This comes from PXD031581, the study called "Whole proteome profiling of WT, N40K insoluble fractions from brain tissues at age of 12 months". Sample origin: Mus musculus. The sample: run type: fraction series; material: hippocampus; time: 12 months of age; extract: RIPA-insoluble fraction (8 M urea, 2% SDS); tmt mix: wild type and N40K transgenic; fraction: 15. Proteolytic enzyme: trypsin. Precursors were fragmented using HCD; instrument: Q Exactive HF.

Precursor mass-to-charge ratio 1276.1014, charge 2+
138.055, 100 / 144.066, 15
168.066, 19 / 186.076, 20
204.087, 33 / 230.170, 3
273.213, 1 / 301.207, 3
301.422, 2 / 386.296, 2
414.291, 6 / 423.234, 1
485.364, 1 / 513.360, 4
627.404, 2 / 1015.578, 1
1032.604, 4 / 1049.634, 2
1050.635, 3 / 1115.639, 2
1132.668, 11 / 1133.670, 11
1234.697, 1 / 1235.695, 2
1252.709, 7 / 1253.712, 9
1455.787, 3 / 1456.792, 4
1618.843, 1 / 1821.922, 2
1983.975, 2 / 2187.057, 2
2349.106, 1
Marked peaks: 138.055 ox HexNAc fragment | 144.066 ox HexNAc fragment | 168.066 ox HexNAc-2H2O | 186.076 ox HexNAc-H2O | 204.087 ox HexNAc | 230.170 cleaved tag | 273.213 a1 | 301.207 b1 | 386.296 a2 | 414.291 b2 | 423.234 y3 | 485.364 a3 | 513.360 b3 | 627.404 b4 | 1049.634 Y0 | 1050.635 Y0 iso1 | 1252.709 Y1 | 1253.712 Y1 iso1 | 1455.787 Y2 | 1456.792 Y2 iso1
Potential peptides:
- [+229.1629]-ALVN[+1501.5553]FTR | fairly high
PTMs: a TMT 6/10/11-plex tag on the N-terminus and an N-glycan of composition HexNAc5Hex3 on N4
Formula: C103[13C]4H176N17[15N]O52
Monoisotopic mass: 2550.1786 Da
Precursor error: +3.8 ppm
Cleavages seen: 4 of 6
Source protein: Basement membrane-specific heparan sulfate proteoglycan core protein (Hspg2, Q05793)
Position in protein: 86-92
Protein's organism: Mus musculus
Residues whose order the peaks leave open: F5-R7